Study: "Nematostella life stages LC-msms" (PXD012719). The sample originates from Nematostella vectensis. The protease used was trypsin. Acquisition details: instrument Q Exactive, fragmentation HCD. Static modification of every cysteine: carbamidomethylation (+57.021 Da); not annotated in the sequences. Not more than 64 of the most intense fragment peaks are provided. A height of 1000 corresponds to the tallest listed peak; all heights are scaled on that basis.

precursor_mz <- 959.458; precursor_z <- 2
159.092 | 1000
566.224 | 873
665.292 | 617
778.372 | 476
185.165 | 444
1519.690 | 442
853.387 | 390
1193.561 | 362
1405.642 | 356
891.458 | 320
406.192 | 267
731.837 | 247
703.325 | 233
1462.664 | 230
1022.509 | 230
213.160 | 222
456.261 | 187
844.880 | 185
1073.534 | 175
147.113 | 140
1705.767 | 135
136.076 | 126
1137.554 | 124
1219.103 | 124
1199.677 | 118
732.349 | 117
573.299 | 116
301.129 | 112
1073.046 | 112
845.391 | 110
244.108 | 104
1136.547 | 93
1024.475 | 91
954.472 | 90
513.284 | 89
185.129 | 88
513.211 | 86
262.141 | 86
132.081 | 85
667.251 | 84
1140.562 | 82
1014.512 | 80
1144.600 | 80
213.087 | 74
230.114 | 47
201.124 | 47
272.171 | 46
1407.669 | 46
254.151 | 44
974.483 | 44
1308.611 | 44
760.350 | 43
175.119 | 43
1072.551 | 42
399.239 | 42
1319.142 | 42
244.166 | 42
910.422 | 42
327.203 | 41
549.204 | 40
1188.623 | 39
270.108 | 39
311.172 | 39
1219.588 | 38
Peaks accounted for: {"147.113": "y1 +K", "262.141": "y2 +D", "406.192": "y4 +GS", "566.224": "y5 +C", "665.292": "y6 +V", "778.372": "y7 +L", "891.458": "y8 +L", "1022.509": "y9 +M", "1136.547": "y10 +N", "1193.561": "y11 +G", "1405.642": "y13 +PD", "703.325": "y13++", "1462.664": "y14 +G", "731.837": "y14++", "1519.690": "y15 +G", "760.350": "y15++", "1705.767": "y16 +W", "853.387": "y16++", "213.160": "b2 +VI", "399.239": "b3 +W", "456.261": "b4 +G", "513.284": "b5 +G", "1140.562": "b11", "549.204": "y5-NH3", "844.880": "y16-NH3++", "185.165": "a2", "213.087": "internal PD", "244.108": "internal WG", "270.108": "internal GPD", "301.129": "internal WGG", "159.092": "immonium W", "1137.554": "y10 iso1"}
Candidate sequences:
1. VIWGGPDGNMLLVCGSDK, highly likely
PTMs: only the fixed ones; Elemental formula: C83H132N22O26S2; Theoretical neutral mass: 1916.9125 Da; Intensity explained: 78%; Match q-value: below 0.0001; Protein match: Coronin (NEMVEDRAFT_v1g157985, A7RFP3); Organism: Nematostella vectensis; Precursor neutral mass: 1916.901 Da; Order not fixed by the main ion series: V1-I2, P6-D7, G15-S16